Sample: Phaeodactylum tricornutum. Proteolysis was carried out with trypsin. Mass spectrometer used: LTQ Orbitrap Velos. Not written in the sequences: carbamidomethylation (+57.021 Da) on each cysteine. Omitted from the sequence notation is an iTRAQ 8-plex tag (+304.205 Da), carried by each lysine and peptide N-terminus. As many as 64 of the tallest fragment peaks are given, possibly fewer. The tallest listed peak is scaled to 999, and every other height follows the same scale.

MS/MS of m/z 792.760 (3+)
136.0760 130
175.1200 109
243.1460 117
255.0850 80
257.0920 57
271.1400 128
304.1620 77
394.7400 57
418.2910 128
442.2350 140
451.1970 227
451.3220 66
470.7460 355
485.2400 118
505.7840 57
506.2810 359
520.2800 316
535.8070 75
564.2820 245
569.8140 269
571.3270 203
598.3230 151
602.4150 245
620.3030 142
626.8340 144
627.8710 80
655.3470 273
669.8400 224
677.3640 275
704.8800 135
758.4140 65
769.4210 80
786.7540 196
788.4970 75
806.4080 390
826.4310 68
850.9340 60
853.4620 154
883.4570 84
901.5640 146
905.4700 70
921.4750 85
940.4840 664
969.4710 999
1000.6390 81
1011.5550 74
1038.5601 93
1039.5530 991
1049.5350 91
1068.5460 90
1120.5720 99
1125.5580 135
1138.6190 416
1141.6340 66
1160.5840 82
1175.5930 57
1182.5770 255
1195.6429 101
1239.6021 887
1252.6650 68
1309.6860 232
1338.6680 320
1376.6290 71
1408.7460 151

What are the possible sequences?
IGM(+15.99)FGGGVVGGGVYEILM(+15.99)QR - 0.90

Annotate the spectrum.
  1039.5530 b8
  940.4840 b7
  1138.6190 b9
  1309.6860 b12
  1408.7460 b13
  136.0760 Y immonium
  271.1400 internal GGGV
  418.2910 b1
  175.1200 y1
  1195.6429 b10
  1049.5350 y8-H2O
  883.4570 b6
  769.4210 b4
  1011.5550 a8
  1252.6650 b11